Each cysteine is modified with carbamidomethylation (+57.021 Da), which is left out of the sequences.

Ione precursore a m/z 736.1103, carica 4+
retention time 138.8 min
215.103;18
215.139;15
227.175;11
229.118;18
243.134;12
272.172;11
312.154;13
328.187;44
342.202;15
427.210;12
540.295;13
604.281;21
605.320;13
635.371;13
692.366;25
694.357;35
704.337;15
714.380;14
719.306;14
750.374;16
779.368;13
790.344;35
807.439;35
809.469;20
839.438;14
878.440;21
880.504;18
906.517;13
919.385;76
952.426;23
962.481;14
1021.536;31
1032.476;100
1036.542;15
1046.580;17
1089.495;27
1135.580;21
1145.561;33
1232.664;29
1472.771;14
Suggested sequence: AFAHIIGVAIDEESATNLHSDYPDSIR (highly likely)
Modified residues: none
Chemical formula: C129H197N35O44
Theoretical neutral mass: 2940.4254 Da
Matched intensity: 17%
Bonds covered: 7 of 26
From protein: Putative rab9 and (G4V6R4)
Species: Schistosoma mansoni
Measured neutral mass: 2940.412 Da
Fragment ions: {"y6": 750.37, "y8": 952.43, "y9": 1089.50, "b4": 427.21, "b5": 540.30, "b8": 809.47, "b9": 880.50, "y14-H2O++": 779.37, "b6-H2O": 635.37}

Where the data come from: The sample derives from Schistosoma mansoni. Sample details: material: male head; time: adult, 45 days after mouse infection; sex: male. Cleaved with trypsin.